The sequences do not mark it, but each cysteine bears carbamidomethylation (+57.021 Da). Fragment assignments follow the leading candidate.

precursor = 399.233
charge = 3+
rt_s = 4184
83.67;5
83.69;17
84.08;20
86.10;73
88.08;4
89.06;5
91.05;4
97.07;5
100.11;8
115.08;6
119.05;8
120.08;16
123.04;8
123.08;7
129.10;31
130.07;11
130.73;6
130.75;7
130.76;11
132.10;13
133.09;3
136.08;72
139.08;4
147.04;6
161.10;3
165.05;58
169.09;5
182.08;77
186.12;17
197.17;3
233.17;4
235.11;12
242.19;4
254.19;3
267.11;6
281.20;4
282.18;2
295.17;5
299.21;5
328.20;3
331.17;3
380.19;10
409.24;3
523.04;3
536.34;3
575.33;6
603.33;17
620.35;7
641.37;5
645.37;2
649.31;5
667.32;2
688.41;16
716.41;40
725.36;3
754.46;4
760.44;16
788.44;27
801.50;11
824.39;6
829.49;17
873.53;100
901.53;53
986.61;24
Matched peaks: 182.08 = y1+; 295.17 = y2+; 186.12 = b2+; 299.21 = b3+; 641.37 = b6+; 788.44 = b7+; 901.53 = b8+; 281.20 = b3-H2O+; 282.18 = b3-NH3+; 760.44 = a7+; 873.53 = a8+; 84.08 = imm(K-NH3); 86.10 = imm(L/I); 120.08 = imm(F); 136.08 = imm(Y)
Call: GKIADRFLLY
Confidence: high, 99%
Chemical formula: C57H90N14O14
Calculated mass: 1194.6761 Da
Matched intensity: 52%
Backbone bonds with an ion: 6 of 9
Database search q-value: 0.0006
From protein: LIM domain transcription factor LMO4 (LMO4, P61968)
Organism: Homo sapiens

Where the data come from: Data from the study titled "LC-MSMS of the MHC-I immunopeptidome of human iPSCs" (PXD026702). Species: Homo sapiens. The study profiles MHC class I-presented peptides of human induced pluripotent stem cells to find pluripotency-associated peptides that could serve as shared tumor-specific antigens. Three iPSC lines were analysed either untreated or after interferon gamma treatment to raise MHC-I levels, each in two technical injections. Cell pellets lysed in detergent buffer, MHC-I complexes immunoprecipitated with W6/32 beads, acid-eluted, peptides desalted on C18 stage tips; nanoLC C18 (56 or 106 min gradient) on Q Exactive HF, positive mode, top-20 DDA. No protease digestion was performed before the peptides were measured. Spectrometer: Q Exactive HF.